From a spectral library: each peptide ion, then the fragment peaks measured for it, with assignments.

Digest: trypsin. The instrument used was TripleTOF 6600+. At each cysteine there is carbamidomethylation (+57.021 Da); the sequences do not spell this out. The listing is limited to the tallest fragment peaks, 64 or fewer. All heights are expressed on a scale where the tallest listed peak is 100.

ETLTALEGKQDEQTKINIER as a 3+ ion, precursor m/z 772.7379
112.086; 5 "imm. R-NH3"
129.102; 5
139.088; 5
140.074; 5
147.111; 5
155.083; 5
167.093; 5
185.094; 12
195.074; 5
203.062; 6
203.100; 6 "a2"
236.081; 12
280.165; 19
304.159; 12 "y2"
367.160; 19
437.263; 12 "y7 2+"
480.230; 6
480.266; 12
498.740; 12
516.316; 12
520.273; 12
604.261; 12
611.308; 12
629.351; 12 "b6"
657.341; 12
658.348; 12 "y17 3+"
698.321; 12
766.741; 44 "precursor-H2O 3+"
779.908; 25 "y13 2+"
844.434; 25 "y14 2+"
873.450; 6
873.508; 13 "y7"
900.970; 19 "y15 2+"
901.485; 19
916.409; 12
936.495; 56 "y16 2+"
987.024; 62 "y17 2+"
996.474; 12
1043.558; 19 "y18 2+"
1043.615; 6
1078.525; 12
1083.538; 12
1130.599; 12 "y9"
1130.664; 7
1143.544; 12
1245.649; 12 "y10"
1451.605; 6
1543.730; 100
2280.187; 12
P(correct): 99%

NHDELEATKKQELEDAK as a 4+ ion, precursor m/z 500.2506
129.077; 13
129.105; 63
147.112; 38 "y1"
162.066; 11
171.152; 11
178.058; 11
198.029; 25
218.150; 89 "y2"
224.126; 25
252.105; 59 "b2"
276.140; 13
276.170; 13
350.117; 25
367.131; 25 "b3"
370.086; 25
389.862; 25
420.892; 25 "y11 3+"
478.201; 25
479.152; 25 "b4-NH3"
496.000; 63 "precursor-NH3 4+"
496.178; 100 "b4"
496.241; 38
594.286; 89 "b15 3+"
609.263; 83 "b5"
631.341; 5
656.321; 38
708.389; 51
738.303; 25 "b6"
738.356; 13
743.345; 25
769.326; 13
769.399; 13
810.334; 25
832.380; 25
892.384; 25 "b8-H2O"
925.402; 11
941.339; 11
942.486; 11 "y16 2+"
960.514; 11 "y8"
972.510; 11
1014.523; 11
1038.486; 11 "b9"
1043.471; 11
1068.465; 11
1070.583; 11 "y9-H2O"
1208.595; 11
1260.677; 63 "y11"
1263.578; 11
1389.709; 88 "y12"
P(correct): 99%

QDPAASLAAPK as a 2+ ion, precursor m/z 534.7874
110.072; 2
129.104; 6 "y1-H2O"
143.121; 2
145.093; 2
155.079; 2
169.098; 2 "PA internal"
181.061; 5
185.125; 2
198.089; 5
209.028; 2
216.099; 7 "a2"
221.084; 4
222.081; 4
226.083; 11 "b2-H2O"
227.070; 6 "b2-NH3"
244.093; 21 "b2"
244.167; 9 "y2"
281.054; 3
315.204; 6 "y3"
324.118; 13 "b3-NH3"
327.201; 4
358.841; 3
386.240; 4 "y4"
395.157; 8 "b4-NH3"
399.862; 16
442.731; 3
452.824; 21
466.191; 4 "b5-NH3"
467.177; 5
485.276; 5
493.853; 14
499.327; 3 "y5"
582.327; 7
586.355; 17 "y6"
614.320; 11
620.983; 2
649.302; 4
657.392; 20 "y7"
701.860; 3
728.431; 9 "y8"
737.352; 3 "b8-NH3"
741.221; 3
766.342; 2
771.185; 2
779.392; 2
807.399; 2 "b9-H2O"
808.391; 2 "b9-NH3"
825.399; 2 "b9"
825.483; 100 "y9"
855.494; 2
940.494; 4 "y10"
969.553; 2
1050.560; 49
1068.608; 86
P(correct): 99%

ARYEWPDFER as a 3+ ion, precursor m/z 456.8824
120.078; 5 "imm. F"
129.103; 4
130.066; 6
136.074; 23 "imm. Y"
159.092; 32 "imm. W"
170.063; 2
173.127; 14
175.122; 4 "y1"
185.090; 3 "PD-CO internal"
187.087; 9
201.124; 5
213.085; 8 "PD internal"
218.149; 4
228.140; 4
253.640; 8
317.219; 3
335.174; 3
353.671; 11 "b5 2+"
390.108; 7
391.203; 4 "b3"
409.221; 5
415.840; 3
430.299; 4
431.303; 4
450.580; 4
450.906; 3
451.229; 17 "y3"
492.246; 6
502.310; 7
506.271; 41
520.252; 75 "b4"
545.328; 5
546.330; 6
566.256; 37 "y4"
567.269; 4
575.299; 4
576.244; 3 "YEWP internal"
592.311; 3
603.344; 4
617.292; 2
620.300; 2
645.285; 4
646.368; 7
647.371; 8
648.388; 6
660.322; 6
663.308; 100 "y5"
669.318; 3
678.332; 6
678.336; 15 "a5"
688.322; 5 "b5-H2O"
688.329; 3
693.360; 3
704.350; 2
706.329; 55 "b5"
720.357; 5
758.419; 2
776.412; 1
789.334; 1
793.502; 2
900.387; 1
919.405; 3
937.424; 4
1167.612; 4
P(correct): 99%